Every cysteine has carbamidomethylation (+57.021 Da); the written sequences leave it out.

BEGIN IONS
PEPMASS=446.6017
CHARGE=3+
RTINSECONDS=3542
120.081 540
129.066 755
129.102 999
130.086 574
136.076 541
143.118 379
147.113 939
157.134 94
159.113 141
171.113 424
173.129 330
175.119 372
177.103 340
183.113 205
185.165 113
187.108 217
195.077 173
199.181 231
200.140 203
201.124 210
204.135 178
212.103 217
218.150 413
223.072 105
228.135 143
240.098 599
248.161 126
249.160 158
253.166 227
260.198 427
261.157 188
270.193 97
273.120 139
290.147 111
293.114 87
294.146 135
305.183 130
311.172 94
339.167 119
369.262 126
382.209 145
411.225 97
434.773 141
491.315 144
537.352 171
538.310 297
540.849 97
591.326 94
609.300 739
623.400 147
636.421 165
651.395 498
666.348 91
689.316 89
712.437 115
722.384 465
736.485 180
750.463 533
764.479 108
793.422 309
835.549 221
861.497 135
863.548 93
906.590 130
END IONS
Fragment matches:
mz,ion
147.113,y(1)
218.150,y(2)
712.437,y(7)
434.773,y(8)++
491.315,y(9)++
540.849,y(10)++
129.102,y(1)-H2O
130.086,y(1)-NH3
200.140,y(2)-H2O
201.124,y(2)-NH3
240.098,b(2)-H2O
339.167,b(3)-H2O
Putative peptide: EQVIRPAVNLAK
How sure: 0.99
Modifications: none
Molecular formula: C59H104N18O17
Calculated mass: 1336.7827 Da
Share of listed intensity explained: 27%
Protein match: Glutathione hydrolase proenzyme (ggt, D5REI2)
Species: Fusobacterium nucleatum
Precursor neutral mass: 1336.783 Da
Residues whose order the peaks leave open: E1-Q2, P6-L10

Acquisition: The sample was prepared from Fusobacterium nucleatum subsp. nucleatum ATCC 23726. Recorded for this sample: strain: ATCC 23726; material: cells; genome: NZ_CP028109.1. The proteins had been digested by trypsin. The fragmentation method was HCD, and the measurements were made on Orbitrap Fusion.